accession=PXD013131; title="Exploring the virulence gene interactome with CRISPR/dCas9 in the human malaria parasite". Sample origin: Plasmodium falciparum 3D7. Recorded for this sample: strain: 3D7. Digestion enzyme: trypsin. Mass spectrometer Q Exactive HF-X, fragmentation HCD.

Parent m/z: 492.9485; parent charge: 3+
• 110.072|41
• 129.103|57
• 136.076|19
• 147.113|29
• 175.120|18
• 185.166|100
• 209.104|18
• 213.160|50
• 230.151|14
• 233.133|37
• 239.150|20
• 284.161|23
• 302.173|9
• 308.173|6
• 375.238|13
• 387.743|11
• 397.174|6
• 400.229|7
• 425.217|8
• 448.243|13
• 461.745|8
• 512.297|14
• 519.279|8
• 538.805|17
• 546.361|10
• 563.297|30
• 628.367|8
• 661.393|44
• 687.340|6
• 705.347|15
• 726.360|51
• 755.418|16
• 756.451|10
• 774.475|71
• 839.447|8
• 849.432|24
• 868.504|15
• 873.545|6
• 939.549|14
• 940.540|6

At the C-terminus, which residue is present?
Arginine, written R.

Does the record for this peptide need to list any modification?
None to report.

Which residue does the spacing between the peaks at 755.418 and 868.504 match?
Spacing 113.086 -> leucine or isoleucine (L/I), residue mass 113.084.

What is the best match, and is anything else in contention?
STLVHAISGVHTVR
Confidence in the match: very high

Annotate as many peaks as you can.
110.072 immonium H, 284.161 b3-H2O, 175.120 y1, 538.805 y10^2+, 755.418 y7, 868.504 y8, 939.549 y9, 512.297 y4, 375.238 y3, 302.173 b3, 308.173 int. VHA

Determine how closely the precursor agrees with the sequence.
With a calculated m/z of 492.9476, the error comes to +1.9 ppm.